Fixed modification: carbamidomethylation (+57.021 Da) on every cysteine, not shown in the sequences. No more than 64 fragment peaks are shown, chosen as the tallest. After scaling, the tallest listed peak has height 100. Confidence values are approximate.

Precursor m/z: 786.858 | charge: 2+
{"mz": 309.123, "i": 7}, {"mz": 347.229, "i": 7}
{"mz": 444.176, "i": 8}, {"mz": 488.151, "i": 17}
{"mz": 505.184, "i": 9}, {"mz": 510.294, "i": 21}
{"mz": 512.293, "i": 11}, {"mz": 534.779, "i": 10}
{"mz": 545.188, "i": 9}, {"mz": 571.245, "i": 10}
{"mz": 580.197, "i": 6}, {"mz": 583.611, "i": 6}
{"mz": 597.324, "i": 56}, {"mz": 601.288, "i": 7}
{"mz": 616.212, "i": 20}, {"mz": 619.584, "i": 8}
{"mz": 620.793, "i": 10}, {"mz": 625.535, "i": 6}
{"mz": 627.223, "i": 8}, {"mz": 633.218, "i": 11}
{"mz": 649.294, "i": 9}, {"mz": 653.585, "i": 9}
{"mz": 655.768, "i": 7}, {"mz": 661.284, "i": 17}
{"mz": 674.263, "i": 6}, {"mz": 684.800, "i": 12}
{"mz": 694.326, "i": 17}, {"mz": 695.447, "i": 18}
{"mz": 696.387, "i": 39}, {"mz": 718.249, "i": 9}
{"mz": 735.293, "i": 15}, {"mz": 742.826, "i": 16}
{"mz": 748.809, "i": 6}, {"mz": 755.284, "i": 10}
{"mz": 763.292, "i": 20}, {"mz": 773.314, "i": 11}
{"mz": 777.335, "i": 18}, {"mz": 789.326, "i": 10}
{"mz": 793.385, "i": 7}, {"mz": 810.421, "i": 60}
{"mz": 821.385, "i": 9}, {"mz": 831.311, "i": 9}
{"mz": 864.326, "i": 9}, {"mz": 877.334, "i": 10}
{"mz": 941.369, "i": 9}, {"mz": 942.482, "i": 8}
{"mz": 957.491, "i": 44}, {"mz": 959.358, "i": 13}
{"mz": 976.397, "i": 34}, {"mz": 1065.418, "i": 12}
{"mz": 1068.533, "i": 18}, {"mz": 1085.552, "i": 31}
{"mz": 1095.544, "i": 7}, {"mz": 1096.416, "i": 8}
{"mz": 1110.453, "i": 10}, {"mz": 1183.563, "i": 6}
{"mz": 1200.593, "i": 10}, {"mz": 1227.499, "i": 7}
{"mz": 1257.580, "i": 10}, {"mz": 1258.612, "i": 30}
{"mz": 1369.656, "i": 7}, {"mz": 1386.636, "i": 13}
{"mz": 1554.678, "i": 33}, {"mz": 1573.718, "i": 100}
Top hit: ADEGDQFNVSYTVK - firm, 99%
Monoisotopic mass: 1571.7104 Da | Bonds covered: 9 of 13 | Cleavage: one end was not made by the enzyme | Order not shown by the fragments: A1-D2, E3-G4, T12-K14
Assignments:
mz,ion
347.229,y3 +TVK
510.294,y4 +Y
597.324,y5 +S
696.387,y6 +V
810.421,y7 +N
957.491,y8 +F
1085.552,y9 +Q
1200.593,y10 +D
1386.636,y12 +EG
616.212,b6
763.292,b7 +F
877.334,b8 +N
976.397,b9 +V
1068.533,y9-NH3
534.779,y9-NH3(2+)
1183.563,y10-NH3
620.793,y11-NH3(2+)
742.826,y13-NH3(2+)
959.358,b9-NH3
735.293,a7

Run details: Peptides were generated by digestion with trypsin. Instrument | timsTOF Pro.